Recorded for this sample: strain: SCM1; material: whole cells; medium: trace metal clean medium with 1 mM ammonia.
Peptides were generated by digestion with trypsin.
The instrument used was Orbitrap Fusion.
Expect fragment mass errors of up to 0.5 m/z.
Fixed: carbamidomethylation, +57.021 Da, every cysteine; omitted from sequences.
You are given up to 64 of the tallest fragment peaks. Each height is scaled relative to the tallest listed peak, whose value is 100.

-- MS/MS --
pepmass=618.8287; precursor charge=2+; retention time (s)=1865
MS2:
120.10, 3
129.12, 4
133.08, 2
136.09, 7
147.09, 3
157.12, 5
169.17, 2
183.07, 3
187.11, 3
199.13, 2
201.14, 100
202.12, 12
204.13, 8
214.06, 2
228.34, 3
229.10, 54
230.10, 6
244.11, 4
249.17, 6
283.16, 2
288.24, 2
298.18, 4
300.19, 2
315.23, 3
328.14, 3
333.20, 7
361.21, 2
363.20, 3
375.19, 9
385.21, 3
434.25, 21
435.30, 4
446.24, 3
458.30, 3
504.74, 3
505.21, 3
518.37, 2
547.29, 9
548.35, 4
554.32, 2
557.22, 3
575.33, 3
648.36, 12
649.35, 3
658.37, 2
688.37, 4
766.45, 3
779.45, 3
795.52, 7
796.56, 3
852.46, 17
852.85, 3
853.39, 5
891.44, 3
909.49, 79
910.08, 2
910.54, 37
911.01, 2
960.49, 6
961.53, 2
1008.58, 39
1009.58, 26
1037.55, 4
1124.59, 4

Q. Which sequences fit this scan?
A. DIVGGFTITEGK
Confidence: 0.99

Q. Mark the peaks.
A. 147.09 y1, 204.13 y2, 333.20 y3, 434.25 y4, 547.29 y5, 648.36 y6, 795.52 y7, 852.46 y8, 909.49 y9, 1008.58 y10, 504.74 y10++, 229.10 b2, 328.14 b3, 385.21 b4, 129.12 y1-H2O, 187.11 y2-NH3, 315.23 y3-H2O, 891.44 y9-H2O, 201.14 a2, 300.19 a3, 120.10 F immonium, 435.30 y4 iso1, 548.35 y5 iso1, 649.35 y6 iso1, 796.56 y7 iso1, 1009.58 y10 iso1

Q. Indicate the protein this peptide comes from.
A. Nitrogen regulatory protein P-II (Nmar_1523, A9A4W5), residues 24 to 35.

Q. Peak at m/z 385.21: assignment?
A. Peak m/z 385.21 -> b4: the first 4 residues (DIVG), charge 1+.

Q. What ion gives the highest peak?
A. At m/z 201.14: a2, corresponding to the first 2 residues (DI), charge 1+, minus CO.

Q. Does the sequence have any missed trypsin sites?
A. None were missed.